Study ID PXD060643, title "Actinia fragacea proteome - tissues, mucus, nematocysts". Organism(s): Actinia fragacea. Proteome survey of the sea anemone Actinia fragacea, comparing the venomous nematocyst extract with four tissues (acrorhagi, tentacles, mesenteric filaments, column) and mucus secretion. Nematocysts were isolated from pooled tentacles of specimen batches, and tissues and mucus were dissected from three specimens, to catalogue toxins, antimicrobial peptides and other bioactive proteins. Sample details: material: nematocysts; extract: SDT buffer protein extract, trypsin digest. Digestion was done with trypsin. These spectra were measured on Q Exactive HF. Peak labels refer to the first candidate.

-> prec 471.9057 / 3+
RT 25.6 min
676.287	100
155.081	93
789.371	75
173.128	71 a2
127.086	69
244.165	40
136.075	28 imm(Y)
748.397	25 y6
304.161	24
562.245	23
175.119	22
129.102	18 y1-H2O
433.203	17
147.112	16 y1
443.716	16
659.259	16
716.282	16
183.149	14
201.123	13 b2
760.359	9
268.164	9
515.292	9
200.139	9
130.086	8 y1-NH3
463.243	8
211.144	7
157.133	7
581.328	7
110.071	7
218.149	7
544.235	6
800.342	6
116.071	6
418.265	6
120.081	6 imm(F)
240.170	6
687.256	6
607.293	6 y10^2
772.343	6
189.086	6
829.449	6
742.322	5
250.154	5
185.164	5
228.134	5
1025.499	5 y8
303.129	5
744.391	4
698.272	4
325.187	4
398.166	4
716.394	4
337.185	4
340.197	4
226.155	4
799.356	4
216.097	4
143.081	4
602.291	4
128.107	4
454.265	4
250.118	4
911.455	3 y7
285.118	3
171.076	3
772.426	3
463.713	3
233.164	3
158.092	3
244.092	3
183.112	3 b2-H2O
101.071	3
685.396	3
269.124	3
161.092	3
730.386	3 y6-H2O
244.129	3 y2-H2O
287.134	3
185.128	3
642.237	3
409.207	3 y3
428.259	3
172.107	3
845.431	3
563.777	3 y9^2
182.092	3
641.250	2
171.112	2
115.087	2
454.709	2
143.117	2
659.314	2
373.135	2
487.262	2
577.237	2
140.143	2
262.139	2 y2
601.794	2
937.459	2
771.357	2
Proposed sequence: SLSTNYPNKFDK (confident)
Mods: none; Elemental formula: C63H96N16O21; Theoretical neutral mass: 1412.6936 Da; Precursor error: +1.2 ppm; Explained intensity: 21%; Residues the ladder does not order: S1-L2, P7-K9